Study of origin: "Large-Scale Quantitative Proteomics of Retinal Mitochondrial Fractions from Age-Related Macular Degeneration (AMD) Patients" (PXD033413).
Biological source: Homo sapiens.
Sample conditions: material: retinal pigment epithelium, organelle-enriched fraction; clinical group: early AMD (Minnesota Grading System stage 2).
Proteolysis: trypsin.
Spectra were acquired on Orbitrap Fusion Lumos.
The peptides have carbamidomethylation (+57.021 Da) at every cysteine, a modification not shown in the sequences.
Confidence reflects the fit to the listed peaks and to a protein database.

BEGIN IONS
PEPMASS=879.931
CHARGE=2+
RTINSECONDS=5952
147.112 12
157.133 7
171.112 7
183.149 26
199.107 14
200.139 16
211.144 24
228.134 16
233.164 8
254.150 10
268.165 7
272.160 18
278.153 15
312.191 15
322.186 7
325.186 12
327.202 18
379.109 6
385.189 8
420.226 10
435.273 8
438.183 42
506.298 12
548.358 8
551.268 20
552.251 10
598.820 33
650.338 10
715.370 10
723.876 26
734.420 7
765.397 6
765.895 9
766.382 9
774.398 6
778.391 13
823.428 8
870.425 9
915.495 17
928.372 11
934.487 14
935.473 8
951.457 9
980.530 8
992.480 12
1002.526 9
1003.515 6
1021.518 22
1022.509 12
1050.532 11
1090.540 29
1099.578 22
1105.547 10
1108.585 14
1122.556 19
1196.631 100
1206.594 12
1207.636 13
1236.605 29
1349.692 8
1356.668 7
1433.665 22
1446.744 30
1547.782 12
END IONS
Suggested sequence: ALSMCPPSPLGCELVK, probability 90%
Explained intensity: 26%
Bond coverage: 7 of 15
Protein match: Insulin-like growth factor-binding protein 5 (IGFBP5, P24593)
Position in protein: 34-49
Order not shown by the fragments: A1-S3, P9-V15
Marked peaks: y11 = 1196.63, y11²⁺ = 598.82, y10 = 1099.58, b3 = 272.16, y8 = 915.50, y1 = 147.11, b3-H2O = 254.15, y9 = 1002.53, b4-H2O = 385.19, y12 = 1356.67, int. PLG = 268.17, a2 = 157.13, int. SMC = 379.11
Apparently also in the isolation window: IPTPLNTSGVQVICMK, 2+, precursor 879.47. Ions: b2 = 211.14, y2 = 278.15, b3 = 312.19, y3 = 438.18, y4 = 551.27, y5 = 650.34, y6 = 778.39, y8 = 934.49, y9 = 1021.52, y10 = 1122.56, y11 = 1236.61, y12 = 1349.69, y13 = 1446.74, y14 = 1547.78